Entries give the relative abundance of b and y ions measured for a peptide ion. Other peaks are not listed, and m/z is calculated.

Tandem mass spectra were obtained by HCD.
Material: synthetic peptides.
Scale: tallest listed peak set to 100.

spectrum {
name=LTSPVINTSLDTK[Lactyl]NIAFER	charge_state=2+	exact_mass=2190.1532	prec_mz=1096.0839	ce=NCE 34
质荷比,相对强度 %,归属
175.119,40,y1
215.139,15,b2
451.230,28,y3
498.292,23,b5
522.267,46,y4
635.351,19,y5
749.394,34,y6
949.510,22,y7
1050.558,91,y8
1165.585,67,y9
1278.669,43,y10
1365.701,68,y11
1466.749,62,y12
1580.792,100,y13
1693.875,58,y14
}

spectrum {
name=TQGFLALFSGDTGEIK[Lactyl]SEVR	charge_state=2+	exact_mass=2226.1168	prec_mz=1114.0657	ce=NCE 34
质荷比,相对强度 %,归属
175.119,42,y1
230.114,50,b2
274.187,32,y2
287.135,48,b3
403.230,7,y3
434.203,13,b4
490.262,21,y4
547.287,6,b5
618.325,8,b6
690.378,20,y5
803.462,25,y6
932.505,3,y7
989.526,18,y8
1090.574,84,y9
1205.601,15,y10
1262.622,54,y11
1349.654,94,y12
1496.723,100,y13
1609.807,60,y14
1680.844,51,y15
1737.869,3,b16
1793.928,16,y16
1998.018,4,y18
}

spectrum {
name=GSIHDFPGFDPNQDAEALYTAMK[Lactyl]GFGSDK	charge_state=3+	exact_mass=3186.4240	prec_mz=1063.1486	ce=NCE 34
质荷比,相对强度 %,归属
147.113,10,y1
258.145,3,b3
262.140,13,y2
349.172,15,y3
395.204,13,b4
406.190,37,b8^2+
406.193,37,y4
510.231,32,b5
553.262,25,y5
585.764,2,b11^2+
610.283,100,y6
642.786,3,b12^2+
657.299,57,b6
706.815,4,b13^2+
754.352,4,b7
799.847,6,b15^2+
810.399,54,y7
864.368,3,b16^2+
899.887,6,b17^2+
941.440,45,y8
958.442,21,b9
1012.477,44,y9
1073.469,50,b10
1113.525,64,y10
1276.588,64,y11
1284.564,8,b12
1389.672,25,y12
1412.623,4,b13
1460.709,16,y13
1527.650,3,b14
1589.752,6,y14
1775.816,3,y16
}

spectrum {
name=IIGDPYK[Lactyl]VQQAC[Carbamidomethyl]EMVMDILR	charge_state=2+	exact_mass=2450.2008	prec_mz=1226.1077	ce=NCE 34
质荷比,相对强度 %,归属
175.119,47,y1
227.175,23,b2
284.197,5,b3
288.203,20,y2
399.224,16,b4
401.287,100,y3
496.277,5,b5
516.314,23,y4
647.354,28,y5
659.340,14,b6
746.423,19,y6
859.456,15,b7
877.463,31,y7
958.524,9,b8
1006.506,23,y8
1086.583,5,b9
1285.679,10,b11
}